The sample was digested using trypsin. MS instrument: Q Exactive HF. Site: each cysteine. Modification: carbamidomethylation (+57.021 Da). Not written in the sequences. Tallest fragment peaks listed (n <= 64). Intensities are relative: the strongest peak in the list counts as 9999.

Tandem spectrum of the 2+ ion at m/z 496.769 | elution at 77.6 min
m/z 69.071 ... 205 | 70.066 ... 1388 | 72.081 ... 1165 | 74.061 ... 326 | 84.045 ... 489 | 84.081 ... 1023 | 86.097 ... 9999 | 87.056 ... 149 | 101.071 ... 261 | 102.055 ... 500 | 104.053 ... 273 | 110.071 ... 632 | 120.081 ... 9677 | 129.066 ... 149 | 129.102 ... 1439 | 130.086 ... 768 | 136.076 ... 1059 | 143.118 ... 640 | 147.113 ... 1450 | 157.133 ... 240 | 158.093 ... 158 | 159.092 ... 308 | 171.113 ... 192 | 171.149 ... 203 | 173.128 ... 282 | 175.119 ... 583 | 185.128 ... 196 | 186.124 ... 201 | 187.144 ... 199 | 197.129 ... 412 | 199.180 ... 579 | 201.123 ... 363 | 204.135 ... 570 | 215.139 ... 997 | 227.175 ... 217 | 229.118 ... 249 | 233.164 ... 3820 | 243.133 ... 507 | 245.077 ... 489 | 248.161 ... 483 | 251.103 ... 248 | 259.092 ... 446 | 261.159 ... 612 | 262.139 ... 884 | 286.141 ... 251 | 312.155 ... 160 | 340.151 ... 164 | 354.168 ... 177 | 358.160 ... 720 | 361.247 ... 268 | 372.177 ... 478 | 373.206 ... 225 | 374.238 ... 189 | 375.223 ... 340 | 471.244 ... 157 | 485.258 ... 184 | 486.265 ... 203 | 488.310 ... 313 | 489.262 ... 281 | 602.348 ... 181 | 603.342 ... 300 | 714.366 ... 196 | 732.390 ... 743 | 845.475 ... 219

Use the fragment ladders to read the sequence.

The precursor sits at m/z 496.769 with charge 2+, so the neutral mass is 991.523 Da.

y ions in order from the C-terminus, measured from water plus a proton (19.018):
y1 147.113: +128.095 = K
y2 262.139: +115.026 = D
y3 375.223: +113.084 = L/I
y4 488.310: +113.087 = L/I
y5 603.342: +115.032 = D
y6 732.390: +129.048 = E
y7 845.475: +113.085 = L/I
MH+ exceeds the last y ion by 147.06, corresponding to F

matched_peptide = FIEDLLDK; calculated_mass = 991.523 Da. These steps cannot tell L from I.

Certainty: 99%
Fragment assignments: 84.045 immonium E-H2O, 84.081 immonium K-NH3, 86.097 immonium L/I, 102.055 immonium E, 120.081 immonium F, 129.102 y(1)-H2O, 130.086 y(1)-NH3, 147.113 y(1), 199.180 LL-CO internal, 201.123 DL-CO internal, 215.139 IE-CO internal, 227.175 LL internal, 229.118 DL internal, 233.164 a(2), 243.133 IE internal, 245.077 ED internal, 261.159 b(2), 262.139 y(2), 340.151 IED-H2O internal, 358.160 IED internal, 375.223 y(3), 471.244 IEDL internal, 488.310 y(4), 603.342 y(5), 714.366 y(6)-H2O, 732.390 y(6), 845.475 y(7)